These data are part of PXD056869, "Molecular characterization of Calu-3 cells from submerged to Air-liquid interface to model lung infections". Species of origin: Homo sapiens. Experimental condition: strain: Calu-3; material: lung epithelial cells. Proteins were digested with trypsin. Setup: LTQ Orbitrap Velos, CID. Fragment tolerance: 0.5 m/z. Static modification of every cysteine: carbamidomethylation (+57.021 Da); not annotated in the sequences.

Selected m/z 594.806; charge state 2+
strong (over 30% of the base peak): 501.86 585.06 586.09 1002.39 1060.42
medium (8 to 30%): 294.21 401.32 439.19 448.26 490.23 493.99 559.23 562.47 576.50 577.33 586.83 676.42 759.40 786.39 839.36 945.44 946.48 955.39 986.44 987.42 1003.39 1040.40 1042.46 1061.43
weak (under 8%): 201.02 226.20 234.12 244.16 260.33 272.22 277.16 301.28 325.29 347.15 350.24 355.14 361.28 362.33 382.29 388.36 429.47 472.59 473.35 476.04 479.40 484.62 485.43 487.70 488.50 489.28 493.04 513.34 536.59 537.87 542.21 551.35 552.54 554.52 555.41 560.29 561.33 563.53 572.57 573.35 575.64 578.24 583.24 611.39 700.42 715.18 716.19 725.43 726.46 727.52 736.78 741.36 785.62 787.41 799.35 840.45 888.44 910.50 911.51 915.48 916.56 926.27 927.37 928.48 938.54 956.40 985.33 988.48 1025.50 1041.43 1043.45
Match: KDGYNYTLSK 99%
Backbone bonds with an ion: 9 of 9
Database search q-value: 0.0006
Species: Homo sapiens
Neutral mass: 1187.597 Da
Peptide ends: one end was not made by the enzyme
Order not shown by the fragments: none
Explained peaks: 586.09 = prec-H2O++, 1060.42 = y(9), 945.44 = y(8), 1061.43 = y(9) M+1, 1042.46 = b(9), 946.48 = y(8) M+1, 448.26 = y(4), 955.39 = b(8), 234.12 = y(2), 347.15 = y(3), 725.43 = y(6), 956.40 = b(8) M+1, 611.39 = y(5), 578.24 = b(5), 741.36 = b(6), 888.44 = y(7), 244.16 = b(2), 1025.50 = b(9)-NH3, 726.46 = y(6) M+1